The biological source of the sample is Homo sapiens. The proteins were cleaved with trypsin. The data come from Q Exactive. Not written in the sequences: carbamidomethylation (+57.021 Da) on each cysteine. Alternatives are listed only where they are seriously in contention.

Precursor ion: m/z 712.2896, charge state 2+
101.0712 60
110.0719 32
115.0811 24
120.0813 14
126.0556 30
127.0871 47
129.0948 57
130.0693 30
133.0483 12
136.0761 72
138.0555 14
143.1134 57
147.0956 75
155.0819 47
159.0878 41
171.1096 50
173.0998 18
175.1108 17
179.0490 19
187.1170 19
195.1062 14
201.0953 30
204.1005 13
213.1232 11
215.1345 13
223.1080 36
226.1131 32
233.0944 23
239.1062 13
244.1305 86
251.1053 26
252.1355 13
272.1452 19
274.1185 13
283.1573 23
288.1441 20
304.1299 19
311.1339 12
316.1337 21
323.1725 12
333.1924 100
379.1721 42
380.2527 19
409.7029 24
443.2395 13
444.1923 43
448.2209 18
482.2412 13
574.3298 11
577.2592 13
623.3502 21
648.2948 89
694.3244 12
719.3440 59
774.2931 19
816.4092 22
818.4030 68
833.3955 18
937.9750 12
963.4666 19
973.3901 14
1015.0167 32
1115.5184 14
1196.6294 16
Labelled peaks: 101.0712 Q immonium | 110.0719 H immonium | 136.0761 Y immonium | 179.0490 y1 | 223.1080 a2 | 233.0944 b2-H2O | 251.1053 b2 | 304.1299 b3-H2O | 774.2931 y6 | 973.3901 y8
Best candidate: YSAEAQAMQHQC - 55%
Precursor neutral mass: 1422.565 Da